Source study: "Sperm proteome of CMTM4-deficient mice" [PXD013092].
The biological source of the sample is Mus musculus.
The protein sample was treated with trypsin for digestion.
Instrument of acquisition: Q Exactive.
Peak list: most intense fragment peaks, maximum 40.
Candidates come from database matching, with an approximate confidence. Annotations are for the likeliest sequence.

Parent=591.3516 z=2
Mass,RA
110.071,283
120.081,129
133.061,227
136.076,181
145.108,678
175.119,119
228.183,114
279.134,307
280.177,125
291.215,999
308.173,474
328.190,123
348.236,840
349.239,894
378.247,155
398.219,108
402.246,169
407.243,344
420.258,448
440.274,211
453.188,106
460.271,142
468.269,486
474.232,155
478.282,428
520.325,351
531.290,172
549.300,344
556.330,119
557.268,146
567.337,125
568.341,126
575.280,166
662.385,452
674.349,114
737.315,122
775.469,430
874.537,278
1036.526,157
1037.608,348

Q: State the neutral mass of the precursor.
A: Mass (neutral) 1180.689 Da, computed as (m/z − 1.00728) × 2.

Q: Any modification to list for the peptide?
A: Yes; an iTRAQ 4-plex tag on the N-terminus and an iTRAQ 4-plex tag on K7.

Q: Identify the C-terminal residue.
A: Lysine, i.e. K.

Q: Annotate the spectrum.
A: 291.22 y1; 420.26 y2; 549.30 y3; 662.39 y4; 775.47 y5; 874.54 y6; 308.17 b1; 407.24 b2; 520.33 b3; 402.25 y2-H2O; 531.29 y3-H2O; 280.18 a1; 136.08 imm. Y; 145.11 cleaved tag

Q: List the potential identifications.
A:
  [+144.1021]-YVLLEEK[+144.1021] | 99%

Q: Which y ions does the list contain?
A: y1, y2, y3, y4, y5 and y6.